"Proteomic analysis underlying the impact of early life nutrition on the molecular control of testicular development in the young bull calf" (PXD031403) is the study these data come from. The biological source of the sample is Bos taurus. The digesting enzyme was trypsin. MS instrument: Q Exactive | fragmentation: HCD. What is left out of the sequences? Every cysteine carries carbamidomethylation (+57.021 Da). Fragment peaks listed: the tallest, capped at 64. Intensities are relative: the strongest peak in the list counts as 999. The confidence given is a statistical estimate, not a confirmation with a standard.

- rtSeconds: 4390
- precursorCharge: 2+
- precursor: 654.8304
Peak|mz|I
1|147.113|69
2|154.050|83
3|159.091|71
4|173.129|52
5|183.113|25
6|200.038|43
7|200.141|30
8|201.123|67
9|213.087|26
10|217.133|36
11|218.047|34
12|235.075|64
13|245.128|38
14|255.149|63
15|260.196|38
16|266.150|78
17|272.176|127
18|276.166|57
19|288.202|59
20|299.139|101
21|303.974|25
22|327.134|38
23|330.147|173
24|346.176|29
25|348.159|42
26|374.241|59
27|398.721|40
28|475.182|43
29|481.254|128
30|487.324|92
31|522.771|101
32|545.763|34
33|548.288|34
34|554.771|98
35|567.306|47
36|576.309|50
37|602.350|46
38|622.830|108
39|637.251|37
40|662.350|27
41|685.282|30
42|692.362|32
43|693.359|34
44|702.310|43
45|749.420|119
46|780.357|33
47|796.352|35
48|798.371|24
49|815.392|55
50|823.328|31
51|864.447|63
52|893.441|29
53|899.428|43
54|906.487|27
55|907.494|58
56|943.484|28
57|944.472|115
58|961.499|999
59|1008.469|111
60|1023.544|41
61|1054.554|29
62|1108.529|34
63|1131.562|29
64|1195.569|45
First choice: ISM[+15.9949]PDFDLNLK
Estimated probability: 99%
Modified residues: oxidation on M3
Chemical formula: C58H93N13O19S
Precursor error: +2.4 ppm
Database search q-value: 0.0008
Protein's organism: Bos taurus
Order not shown by the fragments: none
Peak annotations: y1 (147.113) | y2 (260.196) | y3 (374.241) | y4 (487.324) | y5 (602.350) | y6 (749.420) | y7 (864.447) | y8 (961.499) | y8²⁺ (481.254) | y9 (1108.529) | y9²⁺ (554.771) | y10 (1195.569) | b2 (201.123) | b3 (348.159) | y8-H2O (943.484) | y8-NH3 (944.472) | y9-CH4SO²⁺ (522.771) | y9-H2O²⁺ (545.763) | y10-CH4SO (1131.562) | b2-H2O (183.113) | b3-H2O (330.147) | a2 (173.129) | precursor-CH4SO²⁺ (622.830) | internal PD (213.087) | internal SM[+15.9949] (235.075) | internal PDFD (475.182) | internal PDFDLN (702.310)